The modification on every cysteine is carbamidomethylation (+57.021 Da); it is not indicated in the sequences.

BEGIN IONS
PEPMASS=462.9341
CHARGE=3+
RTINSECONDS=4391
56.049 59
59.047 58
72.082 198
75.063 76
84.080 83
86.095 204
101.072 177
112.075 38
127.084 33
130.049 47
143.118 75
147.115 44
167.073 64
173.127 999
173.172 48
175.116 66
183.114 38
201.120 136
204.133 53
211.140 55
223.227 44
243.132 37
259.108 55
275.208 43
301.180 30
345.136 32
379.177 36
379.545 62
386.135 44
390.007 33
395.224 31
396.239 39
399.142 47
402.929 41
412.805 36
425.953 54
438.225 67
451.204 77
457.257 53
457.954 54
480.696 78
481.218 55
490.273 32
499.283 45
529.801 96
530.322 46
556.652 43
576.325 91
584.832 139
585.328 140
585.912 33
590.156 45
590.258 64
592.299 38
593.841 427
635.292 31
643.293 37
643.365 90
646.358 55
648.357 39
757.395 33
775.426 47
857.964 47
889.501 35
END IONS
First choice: TVQGLIEELEKK
Match probability: 0.99
Could also be: n/a
Chemical formula: C61H107N15O21; Calculated mass: 1385.7766 Da; Error: +2.8 ppm; Matched intensity: 58%; Bonds covered: 7 of 11; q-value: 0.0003; Precursor neutral mass: 1385.780 Da; Stretches of unproven order: G4-L5, E7-E10
Peaks accounted for: 72.082 -> Imm-V; 84.080 -> Imm-K-17; 86.095 -> Imm-L/I; 101.072 -> Imm-Q; 147.115 -> y1; 173.127 -> a2; 183.114 -> b2-18; 201.120 -> b2; 243.132 -> int(IE); 275.208 -> y2; 457.257 -> precursor-17^3; 499.283 -> b5; 529.801 -> y9^2; 584.832 -> y10-18^2; 585.328 -> y10-17^2; 593.841 -> y10^2; 643.365 -> y11^2; 757.395 -> y6-18; 775.426 -> y6

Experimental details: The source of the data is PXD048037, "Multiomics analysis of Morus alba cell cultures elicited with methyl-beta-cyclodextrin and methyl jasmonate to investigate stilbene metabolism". Species of origin: Morus alba. Sample conditions: material: suspension culture cells; extract: total protein, phenol extraction, tryptic digest. Digestion protease: trypsin. The mass spectrometer used was 6550 iFunnel Q-TOF LC/MS, with CID as the fragmentation method.